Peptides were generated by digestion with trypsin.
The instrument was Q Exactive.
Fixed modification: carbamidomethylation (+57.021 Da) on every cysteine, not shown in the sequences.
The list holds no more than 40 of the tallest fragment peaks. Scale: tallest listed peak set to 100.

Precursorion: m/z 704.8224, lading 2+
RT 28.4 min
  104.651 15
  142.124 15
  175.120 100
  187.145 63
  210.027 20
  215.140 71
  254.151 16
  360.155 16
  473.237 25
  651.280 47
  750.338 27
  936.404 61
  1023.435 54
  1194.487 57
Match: LTGNSGEVECNTK
How sure: 0.90
Chemical formula: C55H93N17O24S | Calculated mass: 1407.6300 Da | Mass error: +0.2 ppm | Matched intensity: 72% | Cleavages seen: 5 of 12 | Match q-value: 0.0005 | Measured neutral mass: 1407.630 Da | Order taken from the database: L1-T2, G3-N4, G6-E7, E9-K13
Matched peaks: 215.140 -> b2; 187.145 -> a2; 936.404 -> y8; 1194.487 -> y11; 1023.435 -> y9; 651.280 -> y5; 750.338 -> y6; 473.237 -> b5; 254.151 -> b3-H2O